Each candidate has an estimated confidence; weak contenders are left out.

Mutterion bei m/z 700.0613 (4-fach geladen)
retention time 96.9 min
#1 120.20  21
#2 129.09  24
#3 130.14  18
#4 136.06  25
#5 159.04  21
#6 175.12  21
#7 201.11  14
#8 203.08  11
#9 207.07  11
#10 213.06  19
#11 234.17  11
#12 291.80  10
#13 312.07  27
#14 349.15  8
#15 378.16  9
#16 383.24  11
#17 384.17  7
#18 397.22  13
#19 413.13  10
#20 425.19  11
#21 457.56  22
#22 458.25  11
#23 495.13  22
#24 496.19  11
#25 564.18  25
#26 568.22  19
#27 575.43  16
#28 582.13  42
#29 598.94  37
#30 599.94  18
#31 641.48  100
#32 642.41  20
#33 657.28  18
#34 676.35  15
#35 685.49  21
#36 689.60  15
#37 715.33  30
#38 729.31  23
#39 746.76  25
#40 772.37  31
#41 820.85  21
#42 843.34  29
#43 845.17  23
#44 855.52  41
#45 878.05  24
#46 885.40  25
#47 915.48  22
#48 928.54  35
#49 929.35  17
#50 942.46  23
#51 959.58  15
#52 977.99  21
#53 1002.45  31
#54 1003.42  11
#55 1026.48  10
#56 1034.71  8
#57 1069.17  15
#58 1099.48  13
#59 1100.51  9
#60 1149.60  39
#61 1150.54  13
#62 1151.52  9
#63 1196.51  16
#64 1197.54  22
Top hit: HGDGQSFNAEDFDDIFSSIFGQHAR (0.99)
Elemental formula: C122H169N35O42 | Precursor mass error: -0.1 ppm | Explained intensity: 39% | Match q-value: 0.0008 | Observed mass: 2796.216 Da | Termini: one end was not made by the enzyme
Peak labels: 120.20 = imm F, 175.12 = y1, 291.80 = b6^2, 349.15 = b4-H2O, 383.24 = y3, 495.13 = b5, 564.18 = b6-H2O, 568.22 = y5, 575.43 = y10^2, 582.13 = b6, 689.60 = y12^2, 715.33 = y6, 729.31 = b7, 746.76 = y13^2, 820.85 = y14^2, 843.34 = b8, 878.05 = y15^2, 915.48 = y8, 977.99 = y17^2, 1002.45 = y9, 1003.42 = y9 13C, 1034.71 = y18^2, 1149.60 = y10, 1150.54 = y10 13C

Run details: Proteins were cut into peptides with trypsin. Mass spectrometer Orbitrap Fusion, fragmentation HCD. Low-resolution MS/MS; allow 0.5 m/z on fragment masses.